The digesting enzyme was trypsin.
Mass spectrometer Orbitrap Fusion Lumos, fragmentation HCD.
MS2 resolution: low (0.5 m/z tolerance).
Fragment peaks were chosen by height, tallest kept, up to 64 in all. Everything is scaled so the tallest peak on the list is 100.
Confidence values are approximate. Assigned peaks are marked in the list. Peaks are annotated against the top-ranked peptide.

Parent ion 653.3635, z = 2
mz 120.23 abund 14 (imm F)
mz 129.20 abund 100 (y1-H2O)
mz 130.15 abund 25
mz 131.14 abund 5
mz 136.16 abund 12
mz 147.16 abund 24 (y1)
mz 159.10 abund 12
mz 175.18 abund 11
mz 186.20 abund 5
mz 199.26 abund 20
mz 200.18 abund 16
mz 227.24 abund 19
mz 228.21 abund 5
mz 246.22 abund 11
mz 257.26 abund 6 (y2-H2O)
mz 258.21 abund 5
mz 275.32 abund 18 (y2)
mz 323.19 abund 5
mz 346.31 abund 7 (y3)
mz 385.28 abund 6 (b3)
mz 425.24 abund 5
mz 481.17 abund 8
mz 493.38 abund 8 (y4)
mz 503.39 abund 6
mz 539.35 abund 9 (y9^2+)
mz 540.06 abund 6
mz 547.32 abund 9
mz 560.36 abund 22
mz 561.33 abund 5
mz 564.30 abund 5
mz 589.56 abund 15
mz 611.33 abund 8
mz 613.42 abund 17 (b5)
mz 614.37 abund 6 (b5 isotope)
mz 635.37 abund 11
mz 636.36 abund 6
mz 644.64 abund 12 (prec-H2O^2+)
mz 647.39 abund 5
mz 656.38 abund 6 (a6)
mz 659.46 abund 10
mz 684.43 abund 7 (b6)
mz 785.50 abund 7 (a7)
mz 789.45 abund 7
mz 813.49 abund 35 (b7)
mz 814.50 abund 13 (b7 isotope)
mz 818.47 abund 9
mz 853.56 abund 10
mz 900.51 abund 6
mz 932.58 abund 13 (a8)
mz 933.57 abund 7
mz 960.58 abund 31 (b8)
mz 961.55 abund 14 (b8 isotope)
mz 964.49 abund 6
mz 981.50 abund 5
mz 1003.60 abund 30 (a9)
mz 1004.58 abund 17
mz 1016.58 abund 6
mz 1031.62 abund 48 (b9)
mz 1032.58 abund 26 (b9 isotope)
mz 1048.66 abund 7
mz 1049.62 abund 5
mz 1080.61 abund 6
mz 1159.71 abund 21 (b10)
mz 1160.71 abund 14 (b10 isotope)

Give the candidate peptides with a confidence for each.
LDRLDAEFAKK 0.99

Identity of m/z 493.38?
Ion: y4. m/z: 493.38. Corresponds to the last 4 residues (FAKK), charge 1+.

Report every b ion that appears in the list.
b3, b5, b6, b7, b8, b9 and b10.